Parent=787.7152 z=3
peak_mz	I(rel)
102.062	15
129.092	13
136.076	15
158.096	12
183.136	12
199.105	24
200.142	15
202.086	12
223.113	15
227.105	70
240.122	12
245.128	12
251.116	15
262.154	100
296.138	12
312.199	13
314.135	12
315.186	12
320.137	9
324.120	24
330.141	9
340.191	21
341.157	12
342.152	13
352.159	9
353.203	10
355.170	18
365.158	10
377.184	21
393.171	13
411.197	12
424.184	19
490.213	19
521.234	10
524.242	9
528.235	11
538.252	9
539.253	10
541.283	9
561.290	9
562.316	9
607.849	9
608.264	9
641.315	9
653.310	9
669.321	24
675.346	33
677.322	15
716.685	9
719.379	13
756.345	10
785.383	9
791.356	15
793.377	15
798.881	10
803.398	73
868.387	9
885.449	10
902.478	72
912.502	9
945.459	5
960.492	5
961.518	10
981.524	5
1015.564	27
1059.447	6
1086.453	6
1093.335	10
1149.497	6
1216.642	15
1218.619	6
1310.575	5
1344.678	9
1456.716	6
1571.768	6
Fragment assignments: 136.076: immonium Y; 158.096: y1-NH3; 223.113: a2; 245.128: y2-NH3; 262.154: y2; 330.141: internal-QSN; 340.191: internal-PEI; 377.184: y3; 561.290: y5; 669.321: internal-PEQSNL; 675.346: y6; 785.383: y7-H2O; 791.356: b7; 803.398: y7; 885.449: y8-NH3; 902.478: y8; 1015.564: y9; 1216.642: y11; 1344.678: y12; 1456.716: y13-NH3
Assignment: YSSNPEIPEQSNLVQNAIDSR
Estimated confidence: firm, 99%
Could also be: none
Modifications: none
Chemical formula: C99H157N29O38
Explained intensity: 43%
Bond coverage: 10 of 20
From protein: ABC-type transporter, periplasmic component (Cgl0030, Q8NUA9)
Taxon: Corynebacterium glutamicum
Measured neutral mass: 2360.124 Da

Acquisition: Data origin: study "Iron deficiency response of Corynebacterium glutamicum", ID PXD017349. Taxon: Corynebacterium glutamicum ATCC 13032. The sample: strain: ATCC 13032; genotype: wild type; material: cells; medium: glucose minimal medium; time: late exponential phase; treatment: regular iron; dose: 36 µM iron. Protease for the digest: trypsin. Recorded on TripleTOF 6600.